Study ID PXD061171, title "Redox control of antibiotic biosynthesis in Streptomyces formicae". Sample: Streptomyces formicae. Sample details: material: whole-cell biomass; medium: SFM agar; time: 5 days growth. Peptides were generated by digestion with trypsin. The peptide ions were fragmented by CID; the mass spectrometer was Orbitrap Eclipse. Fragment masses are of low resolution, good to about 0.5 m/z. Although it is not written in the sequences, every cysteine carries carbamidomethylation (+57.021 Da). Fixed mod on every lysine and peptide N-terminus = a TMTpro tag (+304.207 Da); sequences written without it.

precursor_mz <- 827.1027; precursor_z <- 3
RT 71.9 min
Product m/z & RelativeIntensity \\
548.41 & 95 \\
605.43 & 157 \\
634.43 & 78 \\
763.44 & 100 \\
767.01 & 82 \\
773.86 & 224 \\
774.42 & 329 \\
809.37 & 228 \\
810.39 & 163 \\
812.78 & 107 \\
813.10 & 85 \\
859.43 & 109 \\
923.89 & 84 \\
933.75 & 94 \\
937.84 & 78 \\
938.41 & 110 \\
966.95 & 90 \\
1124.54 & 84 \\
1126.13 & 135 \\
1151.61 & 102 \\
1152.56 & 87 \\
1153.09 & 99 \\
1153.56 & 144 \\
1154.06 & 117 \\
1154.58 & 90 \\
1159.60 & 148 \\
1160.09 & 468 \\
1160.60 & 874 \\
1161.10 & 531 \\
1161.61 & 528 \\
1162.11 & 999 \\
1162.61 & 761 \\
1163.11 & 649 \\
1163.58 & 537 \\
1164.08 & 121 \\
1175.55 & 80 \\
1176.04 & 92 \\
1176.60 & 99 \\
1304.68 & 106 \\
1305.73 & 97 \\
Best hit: SLEENQAVSFDVTQGPK with a sodium ion in place of a proton (+21.982 Da) (unlocalised) [about even, 40%]
Identified fragments:
y2+	548.41
y3+	605.43
b3+	634.43
b4+	763.44
b11++	773.86
b5-H2O+ or y13++	859.43
y14++	923.89
y6+	933.75
b14++	938.41
b15++	966.95
b8+	1175.55
y9+	1304.68
y9+ isotope	1305.73